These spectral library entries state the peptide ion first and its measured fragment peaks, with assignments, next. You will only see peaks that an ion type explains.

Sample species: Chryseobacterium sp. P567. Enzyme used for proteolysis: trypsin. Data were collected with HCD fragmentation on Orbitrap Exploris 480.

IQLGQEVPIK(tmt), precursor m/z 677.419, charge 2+
214.1549;32 <a2+>
225.1232;77 <b2-NH3+>
230.1700;181 <tag ion>
242.1498;287 <b2+>
299.1711;108 <internal-QLG>
315.1295;68 <internal-GQE>
339.1661;44 <internal-QEV-H2O>
355.2340;30 <b3+>
357.1759;16 <internal-QEV>
376.2755;408 <y1+>
414.1972;18 <internal-GQEV>
427.2299;14 <internal-QLGQ>
428.2132;56 <internal-LGQE>
489.3589;43 <y2+>
568.4012;13 <y3-H2O+>
586.4120;1000 <y3+>
669.3550;20 <b6+>
685.4803;174 <y4+>
796.5124;22 <y5-H2O+>
814.5222;86 <y5+>
925.5548;15 <y6-NH3+>
942.5814;26 <y6+>
982.5786;13 <y7-NH3+>
999.6030;106 <y7+>
1112.6865;64 <y8+>
Confidence in the match: near certain, 99%

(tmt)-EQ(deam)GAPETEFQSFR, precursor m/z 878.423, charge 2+
112.0866;55 <imm. R-NH3>
120.0805;273 <imm. F>
158.0922;124 <y1-NH3+>
175.1188;383 <y1+>
198.0872;32 <internal-QS-H2O>
207.1128;59 <internal-SF-CO>
216.0971;52 <internal-QS>
227.1023;69 <internal-PE>
230.1700;611 <tag ion>
235.1072;51 <internal-SF>
276.1332;72 <internal-FQ>
305.1609;122 <y2-NH3+>
310.1383;89 <internal-PET-H2O>
322.1876;63 <y2+>
328.1490;31 <internal-PET>
331.2172;251 <a1+>
359.2124;508 <b1+>
363.1651;29 <internal-FQS>
392.1913;100 <y3-NH3+>
409.2184;88 <y3+>
457.1926;59 <internal-PETE>
460.2604;169 <a2+>
488.2557;458 <b2+>
517.2801;45 <a3+>
520.2499;48 <y4-NH3+>
537.2767;59 <y4+>
545.2761;429 <b3+>
588.3193;428 <a4+>
616.3132;1000 <b4+>
684.3456;370 <y5+>
732.3182;56 <internal-PETEFQ>
813.3870;35 <y6+>
842.4078;248 <b6+>
869.4102;236 <p-H2O++>
914.4359;231 <y7+>
925.4471;56 <b7-H2O+>
943.4539;140 <b7+>
1044.5089;113 <a8+>
1054.4805;30 <b8-H2O+>
1072.4963;465 <b8+>
1123.4955;50 <y9-NH3+>
1140.5308;739 <y9+>
1211.5665;115 <y10+>
1219.5728;133 <b9+>
1268.5875;519 <y11+>
1347.6165;105 <b10+>
1379.6217;39 <y12-H2O+>
1397.6315;415 <y12+>
1417.6294;30 <b11-NH3+>
1434.6450;47 <b11+>
Confidence in the match: near certain, 99%

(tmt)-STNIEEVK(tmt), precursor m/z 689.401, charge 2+
230.1702;1000 <tag ion>
289.2066;41 <a1+>
317.2020;131 <b1+>
376.2761;845 <y1+>
418.2493;46 <b2+>
475.3440;207 <y2+>
532.2945;175 <b3+>
604.3867;121 <y3+>
645.3774;94 <b4+>
680.4009;207 <p-H2O++>
733.4293;176 <y4+>
774.4197;129 <b5+>
846.5154;61 <y5+>
875.4644;62 <a6+>
903.4618;168 <b6+>
1002.5267;140 <b7+>
1061.6079;54 <y7+>
Confidence in the match: near certain, 99%